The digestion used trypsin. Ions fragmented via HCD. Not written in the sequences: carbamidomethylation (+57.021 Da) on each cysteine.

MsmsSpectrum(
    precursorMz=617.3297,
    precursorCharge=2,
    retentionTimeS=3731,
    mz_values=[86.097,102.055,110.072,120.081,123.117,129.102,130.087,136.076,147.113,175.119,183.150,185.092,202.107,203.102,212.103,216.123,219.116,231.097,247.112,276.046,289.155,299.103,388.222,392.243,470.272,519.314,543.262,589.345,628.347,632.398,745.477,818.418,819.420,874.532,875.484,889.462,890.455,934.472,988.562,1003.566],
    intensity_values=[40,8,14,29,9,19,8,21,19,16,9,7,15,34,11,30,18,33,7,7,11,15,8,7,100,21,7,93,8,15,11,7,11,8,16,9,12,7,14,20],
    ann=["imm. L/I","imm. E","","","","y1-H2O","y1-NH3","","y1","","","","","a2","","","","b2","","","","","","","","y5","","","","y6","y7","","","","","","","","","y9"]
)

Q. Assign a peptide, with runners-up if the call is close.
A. TEEELLGTTLK [very high, 99%]

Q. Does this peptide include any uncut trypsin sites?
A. Missed sites: 0.

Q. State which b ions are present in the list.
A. b2.

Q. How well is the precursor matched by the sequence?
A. m/z (calc) = 617.3323; error = -4.2 ppm.

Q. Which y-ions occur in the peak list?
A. y1, y5, y6, y7 and y9.